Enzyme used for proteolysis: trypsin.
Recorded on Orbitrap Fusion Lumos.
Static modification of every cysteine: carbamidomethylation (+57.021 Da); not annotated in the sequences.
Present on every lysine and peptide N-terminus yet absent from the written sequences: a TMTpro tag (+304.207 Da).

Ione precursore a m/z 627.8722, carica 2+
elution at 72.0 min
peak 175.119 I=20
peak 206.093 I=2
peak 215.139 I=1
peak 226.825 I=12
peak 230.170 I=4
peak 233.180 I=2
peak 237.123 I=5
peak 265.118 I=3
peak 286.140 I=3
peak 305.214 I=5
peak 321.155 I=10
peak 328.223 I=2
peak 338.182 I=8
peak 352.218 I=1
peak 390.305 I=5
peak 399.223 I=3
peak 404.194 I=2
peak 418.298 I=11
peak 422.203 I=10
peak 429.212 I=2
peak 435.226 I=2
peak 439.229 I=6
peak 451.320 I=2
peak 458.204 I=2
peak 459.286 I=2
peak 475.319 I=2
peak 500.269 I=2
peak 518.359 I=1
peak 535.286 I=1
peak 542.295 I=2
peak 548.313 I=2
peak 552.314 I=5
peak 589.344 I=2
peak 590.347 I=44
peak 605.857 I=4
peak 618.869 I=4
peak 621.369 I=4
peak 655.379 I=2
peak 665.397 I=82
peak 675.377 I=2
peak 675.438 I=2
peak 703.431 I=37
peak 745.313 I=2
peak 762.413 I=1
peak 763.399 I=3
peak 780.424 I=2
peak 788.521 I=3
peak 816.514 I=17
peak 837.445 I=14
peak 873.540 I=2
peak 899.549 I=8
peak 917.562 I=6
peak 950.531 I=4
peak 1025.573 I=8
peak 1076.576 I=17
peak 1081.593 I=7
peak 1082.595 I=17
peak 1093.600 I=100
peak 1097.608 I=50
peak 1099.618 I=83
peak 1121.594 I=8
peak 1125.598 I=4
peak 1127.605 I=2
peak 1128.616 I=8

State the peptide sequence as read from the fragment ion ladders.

The neutral mass of the precursor (m/z 627.8722, 2+) is 1253.730 Da.

From the C-terminus, the y series, with water plus one proton (19.018) as its origin:
y1 175.119: +156.101 = R
y2 338.182: +163.063 = Y
y3 439.229: +101.047 = T
y4 552.314: +113.085 = L/I
y5 665.397: +113.083 = L/I
y6 780.424: +115.027 = D
y7 837.445: +57.021 = G
From the end of the y ladder to the whole peptide (MH+): 417.29 = L/I with the terminal +304.21

b ladder, read from the N-terminal end, beginning with a proton (1.007):
b1 418.298: +417.291 = L/I with the terminal +304.21
b2 475.319: +57.021 = G
b3 590.347: +115.028 = D
b4 703.431: +113.084 = L/I
b5 816.514: +113.083 = L/I
b6 917.562: +101.048 = T
Last b -> MH+ - H2O (whole peptide): 319.16 = a mass that would fit R + Y

The peptide that matches is LGDIITYR, with a calculated mass of 1253.730 Da. Note that the steps do not separate L from I.

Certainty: 99%
Fragment matches:
mz,ion
175.12,y1
215.14,int IT
237.12,int TY-CO
265.12,int TY
286.14,int GDI
305.21,whole tag
321.16,y2-NH3
328.22,int IIT
338.18,y2
390.31,a1
399.22,int GDII
418.30,b1
422.20,y3-NH3
439.23,y3
475.32,b2
535.29,y4-NH3
552.31,y4
590.35,b3
618.87,precursor-H2O++
665.40,y5
675.44,a4
703.43,b4
762.41,y6-H2O
763.40,y6-NH3
780.42,y6
788.52,a5
816.51,b5
837.45,y7
899.55,b6-H2O
917.56,b6